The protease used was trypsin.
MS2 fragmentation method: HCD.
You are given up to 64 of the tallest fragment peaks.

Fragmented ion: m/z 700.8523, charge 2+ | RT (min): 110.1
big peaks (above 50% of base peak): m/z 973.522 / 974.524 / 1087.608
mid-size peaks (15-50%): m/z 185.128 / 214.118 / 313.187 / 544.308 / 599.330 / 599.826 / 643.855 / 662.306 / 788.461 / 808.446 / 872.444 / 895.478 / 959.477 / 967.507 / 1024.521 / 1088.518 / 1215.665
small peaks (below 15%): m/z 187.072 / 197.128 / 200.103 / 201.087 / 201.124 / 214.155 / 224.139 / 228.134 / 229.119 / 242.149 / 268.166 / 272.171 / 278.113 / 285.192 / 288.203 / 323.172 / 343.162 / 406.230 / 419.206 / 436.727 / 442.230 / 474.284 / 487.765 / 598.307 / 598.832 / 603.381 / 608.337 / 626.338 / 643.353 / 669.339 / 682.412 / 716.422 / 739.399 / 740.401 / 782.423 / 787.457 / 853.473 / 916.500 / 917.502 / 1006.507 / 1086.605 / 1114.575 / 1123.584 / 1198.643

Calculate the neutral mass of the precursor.
The value is 1399.690 Da, the product of (m/z − 1.00728) and 2.

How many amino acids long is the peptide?
A total of 13 residues.

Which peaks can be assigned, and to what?
| m/z | ion |
|---|---|
| 272.171 | y(2) +PR |
| 419.206 | y(3) +M[Oxidation] |
| 662.306 | y(5) +GW |
| 872.444 | y(7) +PL |
| 436.727 | y(7)^2 |
| 959.477 | y(8) +S |
| 1088.518 | y(9) +E |
| 214.118 | b(3) +AAA |
| 313.187 | b(4) +V |
| 442.230 | b(5) +E |
| 739.399 | b(8) +SPL |
| 598.307 | y(5)-CH4SO |
| 808.446 | y(7)-CH4SO |
| 895.478 | y(8)-CH4SO |
| 1024.521 | y(9)-CH4SO |
| 1123.584 | y(10)-CH4SO |
| 285.192 | a(4) |
| 242.149 | int AAV |
| 268.166 | int PLG |

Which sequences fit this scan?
{"AAAVESPLGWM[Oxidation]PR": "99%"}

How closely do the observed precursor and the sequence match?
The calculated m/z equals 700.8532; accordingly, the error equals -1.3 ppm.